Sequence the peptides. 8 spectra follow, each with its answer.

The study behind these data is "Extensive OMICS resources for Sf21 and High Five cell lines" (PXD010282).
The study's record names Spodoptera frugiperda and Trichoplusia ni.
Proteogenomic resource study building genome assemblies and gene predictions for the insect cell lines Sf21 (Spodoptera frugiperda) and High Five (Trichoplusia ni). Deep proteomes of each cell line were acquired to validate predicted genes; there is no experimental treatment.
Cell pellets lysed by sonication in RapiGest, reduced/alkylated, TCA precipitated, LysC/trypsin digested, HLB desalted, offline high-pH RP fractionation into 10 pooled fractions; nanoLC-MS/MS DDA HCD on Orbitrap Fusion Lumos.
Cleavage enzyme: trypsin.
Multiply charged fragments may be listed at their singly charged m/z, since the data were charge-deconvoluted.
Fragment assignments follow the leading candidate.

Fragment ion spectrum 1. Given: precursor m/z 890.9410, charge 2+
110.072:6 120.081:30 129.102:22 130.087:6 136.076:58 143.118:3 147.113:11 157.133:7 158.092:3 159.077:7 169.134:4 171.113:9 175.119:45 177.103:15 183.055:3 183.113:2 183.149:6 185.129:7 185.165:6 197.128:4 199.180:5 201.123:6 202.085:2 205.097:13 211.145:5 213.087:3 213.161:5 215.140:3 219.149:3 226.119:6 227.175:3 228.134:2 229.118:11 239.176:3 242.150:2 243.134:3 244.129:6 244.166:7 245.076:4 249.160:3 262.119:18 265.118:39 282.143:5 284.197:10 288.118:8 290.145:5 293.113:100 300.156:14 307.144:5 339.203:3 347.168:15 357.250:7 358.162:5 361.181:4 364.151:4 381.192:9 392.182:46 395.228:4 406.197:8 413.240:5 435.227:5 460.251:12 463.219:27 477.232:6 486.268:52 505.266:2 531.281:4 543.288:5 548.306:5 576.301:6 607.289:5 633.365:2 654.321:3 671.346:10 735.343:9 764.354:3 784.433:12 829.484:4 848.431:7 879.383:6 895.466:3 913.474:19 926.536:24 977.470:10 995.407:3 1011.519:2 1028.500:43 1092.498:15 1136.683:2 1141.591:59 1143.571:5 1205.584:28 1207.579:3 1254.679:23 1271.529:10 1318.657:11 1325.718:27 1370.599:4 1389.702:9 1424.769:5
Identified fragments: 175.119 = y1 +R; 290.145 = y2 +D; 347.168 = y3 +G; 460.251 = y4 +I; 607.289 = y5 +M[Oxidation]; 735.343 = y6 +Q; 848.431 = y7 +I; 977.470 = y8 +E; 1092.498 = y9 +D; 1205.584 = y10 +I; 1318.657 = y11 +I; 1389.702 = y12 +A; 293.113 = b2 +YE; 392.182 = b3 +V; 463.219 = b4 +A; 576.301 = b5 +I; 158.092 = y1-NH3; 543.288 = y5-CH4SO; 671.346 = y6-CH4SO; 784.433 = y7-CH4SO; 913.474 = y8-CH4SO; 1028.500 = y9-CH4SO; 1141.591 = y10-CH4SO; 1424.769 = y13-CH4SO; 265.118 = a2; 435.227 = a4; 548.306 = a5; 282.143 = int(EVA-H2O); 284.197 = int(VAI); 300.156 = int(EVA); 358.162 = int(IDE); 413.240 = int(EVAI); 136.076 = imm Y
Ranking:
#1 YEVAIIDEIQM[Oxidation]IGDR: 0.99
Precursor error: -2.2 ppm
Share of listed intensity explained: 57%

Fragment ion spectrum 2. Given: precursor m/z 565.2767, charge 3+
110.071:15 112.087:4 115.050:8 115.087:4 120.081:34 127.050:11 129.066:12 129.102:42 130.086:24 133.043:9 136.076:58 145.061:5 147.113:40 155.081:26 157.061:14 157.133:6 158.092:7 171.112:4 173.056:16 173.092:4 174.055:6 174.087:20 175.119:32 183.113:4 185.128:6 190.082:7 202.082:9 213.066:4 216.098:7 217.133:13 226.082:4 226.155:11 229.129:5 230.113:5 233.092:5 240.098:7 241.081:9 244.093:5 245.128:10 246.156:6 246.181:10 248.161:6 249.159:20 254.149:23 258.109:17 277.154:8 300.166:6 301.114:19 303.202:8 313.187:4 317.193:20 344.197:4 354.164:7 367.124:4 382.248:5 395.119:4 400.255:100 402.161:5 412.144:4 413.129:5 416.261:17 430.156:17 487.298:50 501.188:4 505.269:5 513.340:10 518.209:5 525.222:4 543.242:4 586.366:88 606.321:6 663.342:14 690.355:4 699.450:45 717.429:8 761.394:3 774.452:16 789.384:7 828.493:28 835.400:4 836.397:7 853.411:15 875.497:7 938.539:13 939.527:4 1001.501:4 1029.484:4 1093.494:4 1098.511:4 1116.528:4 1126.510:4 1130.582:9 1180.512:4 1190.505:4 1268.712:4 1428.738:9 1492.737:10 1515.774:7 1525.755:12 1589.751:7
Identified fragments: 147.113 = y1 +K; 246.181 = y2 +V; 303.202 = y3 +G; 400.255 = y4 +P; 513.340 = y5 +L; 717.429 = y7 +GF; 774.452 = y8 +G; 875.497 = y9 +T; 1492.737 = y14; 202.082 = b2 +NS; 518.209 = b4 +C[Carbamidomethyl]R; 129.102 = y1-H2O; 130.086 = y1-NH3; 1268.712 = y13-CH4SO; 1428.738 = y14-CH4SO; 1515.774 = y15-CH4SO; 501.188 = b4-NH3; 174.087 = a2; 216.098 = int(TGG); 254.149 = int(PGV); 112.087 = imm R-NH3; 120.081 = imm F; 133.043 = imm C(cam)
Ranking:
#1 NSC[Carbamidomethyl]RPGM[Oxidation]TGGFLPGVK: 0.99
Precursor error: +0.4 ppm
Share of listed intensity explained: 32%

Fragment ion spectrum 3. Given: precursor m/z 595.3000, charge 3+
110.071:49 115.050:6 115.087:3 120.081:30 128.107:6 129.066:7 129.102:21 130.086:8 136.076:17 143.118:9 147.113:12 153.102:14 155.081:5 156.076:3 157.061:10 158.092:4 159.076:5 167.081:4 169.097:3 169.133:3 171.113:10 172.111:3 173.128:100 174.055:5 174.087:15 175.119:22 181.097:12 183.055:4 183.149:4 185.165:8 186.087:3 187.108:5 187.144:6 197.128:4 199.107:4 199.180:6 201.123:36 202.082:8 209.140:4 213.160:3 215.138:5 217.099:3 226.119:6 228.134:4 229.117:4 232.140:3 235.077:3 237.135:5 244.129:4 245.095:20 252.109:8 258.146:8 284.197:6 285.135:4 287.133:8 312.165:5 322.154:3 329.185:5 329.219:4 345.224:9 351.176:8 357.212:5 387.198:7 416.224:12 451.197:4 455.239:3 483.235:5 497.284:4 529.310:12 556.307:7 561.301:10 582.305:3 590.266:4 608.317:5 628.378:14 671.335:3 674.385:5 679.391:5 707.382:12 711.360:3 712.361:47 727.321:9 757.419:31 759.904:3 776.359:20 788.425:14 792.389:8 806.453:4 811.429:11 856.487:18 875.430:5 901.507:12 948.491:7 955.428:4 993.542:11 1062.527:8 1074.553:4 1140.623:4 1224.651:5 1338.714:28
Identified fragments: 175.119 = y1 +R; 232.140 = y2 +G; 416.224 = y4 +SP; 529.310 = y5 +L; 628.378 = y6 +V; 757.419 = y7 +E; 856.487 = y8 +V; 993.542 = y9 +H; 1140.623 = y10 +F; 1338.714 = y12 +PT; 202.082 = b2 +NS; 158.092 = y1-NH3; 312.165 = y3-NH3; 174.087 = a2; 483.235 = int(PTFH); 582.305 = int(PTFHV); 590.266 = int(PM[Oxidation]PTF); 727.321 = int(PM[Oxidation]PTFH); 110.071 = imm H; 120.081 = imm F
Ranking:
#1 NSPM[Oxidation]PTFHVEVLSPGR: 0.99
Precursor error: +3.3 ppm
Share of listed intensity explained: 29%

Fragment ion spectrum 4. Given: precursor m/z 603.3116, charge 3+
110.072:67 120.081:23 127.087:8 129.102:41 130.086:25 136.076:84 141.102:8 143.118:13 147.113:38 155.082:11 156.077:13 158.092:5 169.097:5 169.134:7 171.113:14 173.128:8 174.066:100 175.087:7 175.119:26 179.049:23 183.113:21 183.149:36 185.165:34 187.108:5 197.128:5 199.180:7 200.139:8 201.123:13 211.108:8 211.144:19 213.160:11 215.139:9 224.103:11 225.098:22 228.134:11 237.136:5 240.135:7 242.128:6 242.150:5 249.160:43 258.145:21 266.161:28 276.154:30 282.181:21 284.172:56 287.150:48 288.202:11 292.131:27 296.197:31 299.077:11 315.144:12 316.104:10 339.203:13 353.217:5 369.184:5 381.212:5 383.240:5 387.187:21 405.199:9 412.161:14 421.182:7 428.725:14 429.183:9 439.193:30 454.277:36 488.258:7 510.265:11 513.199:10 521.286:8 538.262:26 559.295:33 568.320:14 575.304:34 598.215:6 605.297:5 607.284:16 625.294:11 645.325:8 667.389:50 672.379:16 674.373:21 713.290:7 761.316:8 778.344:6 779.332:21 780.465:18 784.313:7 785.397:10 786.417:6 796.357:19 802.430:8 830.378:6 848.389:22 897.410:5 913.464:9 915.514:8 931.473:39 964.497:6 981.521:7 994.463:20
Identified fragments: 147.113 = y1 +K; 276.154 = y2 +E; 405.199 = y3 +E; 575.304 = y5 +GL; 674.373 = y6 +V; 802.430 = y7 +Q; 915.514 = y8 +L; 225.098 = b2 +HS; 439.193 = b4 +VD; 538.262 = b5 +V; 625.294 = b6 +S; 796.357 = b8 +NG; 129.102 = y1-H2O; 130.086 = y1-NH3; 258.145 = y2-H2O; 387.187 = y3-H2O; 785.397 = y7-NH3; 421.182 = b4-H2O; 607.284 = b6-H2O; 778.344 = b8-H2O; 779.332 = b8-NH3; 510.265 = a5; 339.203 = int(PLQ); 110.072 = imm H
Ranking:
#1 HSVDVSNGPLQVGLEEK: 0.99
Precursor error: +1.0 ppm
Share of listed intensity explained: 29%

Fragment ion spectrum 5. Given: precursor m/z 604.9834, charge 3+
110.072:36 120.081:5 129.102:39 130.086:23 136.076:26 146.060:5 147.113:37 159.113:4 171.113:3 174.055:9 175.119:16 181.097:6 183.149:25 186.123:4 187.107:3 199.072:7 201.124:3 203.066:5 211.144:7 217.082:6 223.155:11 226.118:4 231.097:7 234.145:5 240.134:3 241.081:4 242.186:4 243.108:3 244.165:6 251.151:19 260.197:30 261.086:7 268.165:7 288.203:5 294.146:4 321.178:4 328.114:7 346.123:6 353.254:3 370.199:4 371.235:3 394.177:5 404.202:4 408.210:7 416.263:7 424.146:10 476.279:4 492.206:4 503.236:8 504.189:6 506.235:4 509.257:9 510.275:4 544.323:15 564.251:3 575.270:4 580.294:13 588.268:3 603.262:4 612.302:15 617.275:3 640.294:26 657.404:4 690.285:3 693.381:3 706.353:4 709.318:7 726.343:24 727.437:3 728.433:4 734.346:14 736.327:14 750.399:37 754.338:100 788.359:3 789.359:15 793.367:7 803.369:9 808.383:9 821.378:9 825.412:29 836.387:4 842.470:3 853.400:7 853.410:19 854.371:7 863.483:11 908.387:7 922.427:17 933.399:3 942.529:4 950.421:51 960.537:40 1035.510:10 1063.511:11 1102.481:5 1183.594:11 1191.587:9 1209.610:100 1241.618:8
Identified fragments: 147.113 = y1 +K; 234.145 = y2 +S; 321.178 = y3 +S; 408.210 = y4 +S; 509.257 = y5 +T; 580.294 = y6 +A; 693.381 = y7 +L; 750.399 = y8 +G; 863.483 = y9 +I; 960.537 = y10 +P; 251.151 = b2 +HL; 503.236 = b4 +HD; 640.294 = b5 +H; 754.338 = b6 +N; 853.410 = b7 +V; 129.102 = y1-H2O; 130.086 = y1-NH3; 942.529 = y10-H2O; 370.199 = b3-H2O; 736.327 = b6-H2O; 836.387 = b7-NH3; 825.412 = b16-NH3++; 223.155 = a2; 612.302 = a5; 726.343 = a6; 268.165 = int(PIG); 110.072 = imm H
Ranking:
#1 HLHDHNVPIGLATSSSK: 0.99
Precursor error: +0.3 ppm
Share of listed intensity explained: 46%
Species: Spodoptera frugiperda

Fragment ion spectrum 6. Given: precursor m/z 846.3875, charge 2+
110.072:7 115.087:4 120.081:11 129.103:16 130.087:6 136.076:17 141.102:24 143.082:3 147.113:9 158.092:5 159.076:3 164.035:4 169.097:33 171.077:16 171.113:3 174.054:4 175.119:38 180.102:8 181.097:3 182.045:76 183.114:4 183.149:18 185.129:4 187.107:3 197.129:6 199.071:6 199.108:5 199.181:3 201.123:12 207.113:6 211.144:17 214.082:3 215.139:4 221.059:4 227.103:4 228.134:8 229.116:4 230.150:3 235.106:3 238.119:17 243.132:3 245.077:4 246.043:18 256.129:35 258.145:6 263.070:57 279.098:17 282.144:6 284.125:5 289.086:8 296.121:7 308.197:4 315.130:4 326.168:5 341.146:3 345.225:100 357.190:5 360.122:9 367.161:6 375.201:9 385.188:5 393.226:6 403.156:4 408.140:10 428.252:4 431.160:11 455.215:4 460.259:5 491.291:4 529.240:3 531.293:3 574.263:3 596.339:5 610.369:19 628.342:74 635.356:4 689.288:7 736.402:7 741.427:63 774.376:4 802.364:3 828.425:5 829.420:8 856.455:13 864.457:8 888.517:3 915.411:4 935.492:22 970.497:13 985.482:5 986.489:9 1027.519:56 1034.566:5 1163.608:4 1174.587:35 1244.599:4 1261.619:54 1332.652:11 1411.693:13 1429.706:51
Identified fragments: 175.119 = y1 +R; 345.225 = y3 +GL; 531.293 = y5 +AD; 628.342 = y6 +P; 741.427 = y7 +L; 856.455 = y8 +D; 970.497 = y9 +N; 1027.519 = y10 +G; 1174.587 = y11 +F; 1261.619 = y12 +S; 1332.652 = y13 +A; 1429.706 = y14 +P; 263.070 = b2 +DM[Oxidation]; 360.122 = b3 +P; 431.160 = b4 +A; 158.092 = y1-NH3; 1244.599 = y12-NH3; 1411.693 = y14-H2O; 199.071 = b2-CH4SO; 367.161 = b4-CH4SO; 141.102 = int(PA-CO); 159.076 = int(AS); 169.097 = int(PA); 171.113 = int(GL); 183.149 = int(LP-CO); 207.113 = int(SF-CO); 211.144 = int(LP); 235.106 = int(SF); 238.119 = int(PAS-H2O); 256.129 = int(PAS); 284.125 = int(PAD); 341.146 = int(PADG); 574.263 = int(PASFGN); 120.081 = imm F
Ranking:
#1 DM[Oxidation]PASFGNDLPADGLR: 0.99
Precursor error: -1.0 ppm
Share of listed intensity explained: 62%

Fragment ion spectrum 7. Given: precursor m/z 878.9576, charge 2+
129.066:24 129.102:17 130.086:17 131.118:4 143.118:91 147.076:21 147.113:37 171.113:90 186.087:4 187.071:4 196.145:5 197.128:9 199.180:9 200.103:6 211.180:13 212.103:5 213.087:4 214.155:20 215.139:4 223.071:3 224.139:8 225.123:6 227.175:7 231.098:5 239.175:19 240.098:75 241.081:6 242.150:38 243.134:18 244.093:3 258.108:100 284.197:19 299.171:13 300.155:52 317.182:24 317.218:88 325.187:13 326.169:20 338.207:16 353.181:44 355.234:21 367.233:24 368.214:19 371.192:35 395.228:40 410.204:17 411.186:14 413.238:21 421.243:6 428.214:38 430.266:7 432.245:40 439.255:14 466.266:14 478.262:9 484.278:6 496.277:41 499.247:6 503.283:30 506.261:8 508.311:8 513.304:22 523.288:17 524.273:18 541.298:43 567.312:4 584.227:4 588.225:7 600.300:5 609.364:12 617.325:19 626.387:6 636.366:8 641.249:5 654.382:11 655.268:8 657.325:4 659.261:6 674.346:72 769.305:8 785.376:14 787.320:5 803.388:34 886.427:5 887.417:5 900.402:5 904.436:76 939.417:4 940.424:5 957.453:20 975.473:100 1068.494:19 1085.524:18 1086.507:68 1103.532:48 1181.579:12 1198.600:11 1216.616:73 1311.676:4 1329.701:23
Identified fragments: 147.113 = y1 +K; 317.218 = y3 +GL; 432.245 = y4 +D; 503.283 = y5 +A; 617.325 = y6 +N; 674.346 = y7 +G; 803.388 = y8 +E; 904.436 = y9 +T; 975.473 = y10 +A; 1103.532 = y11 +Q; 1216.616 = y12 +L; 1329.701 = y13 +L; 171.113 = b2 +GL; 300.155 = b3 +E; 428.214 = b4 +Q; 541.298 = b5 +L; 654.382 = b6 +L; 129.102 = y1-H2O; 130.086 = y1-NH3; 600.300 = y6-NH3; 657.325 = y7-NH3; 785.376 = y8-H2O; 886.427 = y9-H2O; 887.417 = y9-NH3; 1085.524 = y11-H2O; 1086.507 = y11-NH3; 1198.600 = y12-H2O; 410.204 = b4-H2O; 411.186 = b4-NH3; 523.288 = b5-H2O; 524.273 = b5-NH3; 636.366 = b6-H2O; 143.118 = a2; 513.304 = a5; 626.387 = a6; 186.087 = int(NA); 187.071 = int(EG); 199.180 = int(LL-CO); 200.103 = int(QA); 213.087 = int(TE-H2O); 214.155 = int(QL-CO); 215.139 = int(LE-CO); 225.123 = int(LE-H2O); 227.175 = int(LL); 231.098 = int(TE); 240.098 = int(EQ-H2O); 242.150 = int(QL); 243.134 = int(LE); 244.093 = int(ADG); 258.108 = int(EQ); 353.181 = int(LEQ-H2O); 355.234 = int(QLL); 371.192 = int(LEQ); 484.278 = int(LEQL)
Ranking:
#1 GLEQLLQATEGNADGLK: 0.99
Precursor error: +0.2 ppm
Share of listed intensity explained: 74%

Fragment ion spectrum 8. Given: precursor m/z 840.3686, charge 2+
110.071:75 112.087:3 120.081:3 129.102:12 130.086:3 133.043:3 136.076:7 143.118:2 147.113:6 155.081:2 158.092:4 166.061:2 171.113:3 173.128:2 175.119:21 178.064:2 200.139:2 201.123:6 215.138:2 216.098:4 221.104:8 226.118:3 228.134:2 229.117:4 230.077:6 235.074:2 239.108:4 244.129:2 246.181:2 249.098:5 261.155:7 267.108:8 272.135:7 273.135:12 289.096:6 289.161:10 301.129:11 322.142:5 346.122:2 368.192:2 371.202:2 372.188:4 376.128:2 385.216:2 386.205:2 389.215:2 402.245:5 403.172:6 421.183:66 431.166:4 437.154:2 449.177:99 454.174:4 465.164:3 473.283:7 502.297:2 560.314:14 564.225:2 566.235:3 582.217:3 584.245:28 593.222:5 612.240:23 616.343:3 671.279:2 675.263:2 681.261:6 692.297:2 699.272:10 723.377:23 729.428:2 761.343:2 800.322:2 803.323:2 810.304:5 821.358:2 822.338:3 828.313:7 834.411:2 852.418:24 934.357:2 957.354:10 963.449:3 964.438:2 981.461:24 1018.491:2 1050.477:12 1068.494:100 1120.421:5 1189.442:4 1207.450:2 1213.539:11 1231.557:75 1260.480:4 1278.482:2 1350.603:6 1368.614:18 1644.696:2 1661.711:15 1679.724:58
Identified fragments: 175.119 = y1 +R; 289.161 = y2 +N; 402.245 = y3 +I; 473.283 = y4 +A; 560.314 = y5 +S; 723.377 = y6 +Y; 852.418 = y7 +E; 981.461 = y8 +E; 1068.494 = y9 +S; 1231.557 = y10 +Y; 1368.614 = y11 +H; 449.177 = b4; 612.240 = b5 +Y; 699.272 = b6 +S; 828.313 = b7 +E; 957.354 = b8 +E; 1120.421 = b9 +Y; 1207.450 = b10 +S; 1278.482 = b11 +A; 158.092 = y1-NH3; 272.135 = y2-NH3; 385.216 = y3-NH3; 834.411 = y7-H2O; 963.449 = y8-H2O; 964.438 = y8-NH3; 1050.477 = y9-H2O; 1213.539 = y10-H2O; 1350.603 = y11-H2O; 431.166 = b4-H2O; 681.261 = b6-H2O; 810.304 = b7-H2O; 1189.442 = b10-H2O; 1260.480 = b11-H2O; 155.081 = a2; 421.183 = a4; 584.245 = a5; 671.279 = a6; 800.322 = a7; 1679.724 = parent; 200.139 = int(IN-CO); 228.134 = int(IN); 249.098 = int(EH-H2O); 267.108 = int(EH); 273.135 = int(HY-CO); 301.129 = int(HY); 322.142 = int(YSA); 346.122 = int(SEE); 386.205 = int(SAIN); 110.071 = imm H; 112.087 = imm R-NH3; 136.076 = imm Y
Ranking:
#1 [Gln->pyro-Glu]-QAEHYSEEYSAINR: 0.99
Precursor error: +0.2 ppm
Share of listed intensity explained: 83%